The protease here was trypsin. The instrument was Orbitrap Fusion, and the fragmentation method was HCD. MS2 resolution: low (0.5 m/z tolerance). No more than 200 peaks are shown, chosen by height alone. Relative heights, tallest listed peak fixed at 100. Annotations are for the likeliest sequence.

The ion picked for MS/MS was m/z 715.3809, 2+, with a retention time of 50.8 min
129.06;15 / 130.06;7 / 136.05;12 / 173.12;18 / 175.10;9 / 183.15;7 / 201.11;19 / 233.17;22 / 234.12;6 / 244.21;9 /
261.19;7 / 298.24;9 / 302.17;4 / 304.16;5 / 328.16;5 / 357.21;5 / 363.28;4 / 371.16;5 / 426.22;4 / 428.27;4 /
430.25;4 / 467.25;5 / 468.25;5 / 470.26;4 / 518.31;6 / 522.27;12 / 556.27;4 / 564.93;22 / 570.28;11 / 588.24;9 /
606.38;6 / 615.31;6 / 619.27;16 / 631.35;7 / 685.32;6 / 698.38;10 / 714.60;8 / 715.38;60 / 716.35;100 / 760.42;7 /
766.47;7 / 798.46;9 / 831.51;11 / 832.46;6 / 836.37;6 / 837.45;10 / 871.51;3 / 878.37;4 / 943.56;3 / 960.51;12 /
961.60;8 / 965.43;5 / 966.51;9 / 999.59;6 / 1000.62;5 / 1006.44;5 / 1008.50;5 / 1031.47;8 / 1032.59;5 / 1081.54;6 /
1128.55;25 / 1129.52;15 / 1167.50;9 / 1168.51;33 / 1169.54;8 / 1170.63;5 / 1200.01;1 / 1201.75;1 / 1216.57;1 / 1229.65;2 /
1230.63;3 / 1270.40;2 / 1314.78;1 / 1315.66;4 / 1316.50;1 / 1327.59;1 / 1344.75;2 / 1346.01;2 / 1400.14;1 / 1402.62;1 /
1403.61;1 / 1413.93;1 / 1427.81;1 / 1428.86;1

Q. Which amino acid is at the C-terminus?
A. R, that is, arginine.

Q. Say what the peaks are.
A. 1128.55 y10; 564.93 y10++; 201.11 b2; 173.12 a2; 1129.52 y10 isotope; 960.51 y8; 831.51 y7; 175.10 y1; 1031.47 y9; 961.60 y8 isotope; 631.35 y5; 183.15 b2-H2O; 760.42 y6; 518.31 y4; 615.31 y11++; 832.46 y7 isotope; 1032.59 y9 isotope; 304.16 y2; 371.16 a4; 302.17 b3; 470.26 b5; 1229.65 y11

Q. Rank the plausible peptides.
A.
- SLTPAEAEITIER: 0.99

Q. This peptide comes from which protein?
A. Kinetochore-associated protein 1 isoform X1 (kntc1.L, A0A1L8I190), residues 923 to 935.

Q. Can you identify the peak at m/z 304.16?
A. The ion observed at m/z 304.16 is y2. It represents the last 2 residues (ER), charge 1+.